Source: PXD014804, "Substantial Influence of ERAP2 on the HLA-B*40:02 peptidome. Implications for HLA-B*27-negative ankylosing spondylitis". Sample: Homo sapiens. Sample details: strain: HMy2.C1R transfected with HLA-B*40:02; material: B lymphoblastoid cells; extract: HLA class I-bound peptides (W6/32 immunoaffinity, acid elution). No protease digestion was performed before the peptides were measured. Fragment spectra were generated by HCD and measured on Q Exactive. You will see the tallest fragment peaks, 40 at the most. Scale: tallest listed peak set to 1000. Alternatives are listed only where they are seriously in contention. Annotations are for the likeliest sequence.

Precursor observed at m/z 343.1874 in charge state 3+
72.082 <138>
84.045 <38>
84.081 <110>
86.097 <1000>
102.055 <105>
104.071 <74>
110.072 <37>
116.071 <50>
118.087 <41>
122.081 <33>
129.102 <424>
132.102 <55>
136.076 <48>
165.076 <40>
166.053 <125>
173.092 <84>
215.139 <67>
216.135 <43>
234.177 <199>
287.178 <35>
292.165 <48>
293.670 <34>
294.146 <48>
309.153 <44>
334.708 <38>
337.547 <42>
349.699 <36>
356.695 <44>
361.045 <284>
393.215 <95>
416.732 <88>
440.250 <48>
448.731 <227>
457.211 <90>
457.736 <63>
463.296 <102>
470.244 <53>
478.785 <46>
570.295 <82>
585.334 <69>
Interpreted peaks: 166.053 y1+ +M[Oxidation] | 294.146 y2+ +K | 457.211 y3+ +Y | 570.295 y4+ +I | 349.699 y5++ +K | 393.215 y6++ +S | 457.736 y7++ +E | 448.731 y7-H2O++ | 440.250 b4-H2O+ | 215.139 a2+ | 216.135 int. SK | 292.165 int. YK | 84.045 imm E-H2O | 84.081 imm K-NH3 | 86.097 imm L/I | 102.055 imm E | 136.076 imm Y
Candidate sequences:
1. IESKIYKM[Oxidation] (99%)
Mods: oxidation on M8
Error: -1.6 ppm
Share of listed intensity explained: 53%
Cleavages seen: 7 of 7
Protein: Casein kinase I isoform delta (CSNK1D, P48730)
Position in protein: 51-58
Taxon: Homo sapiens
Precursor neutral mass: 1026.540 Da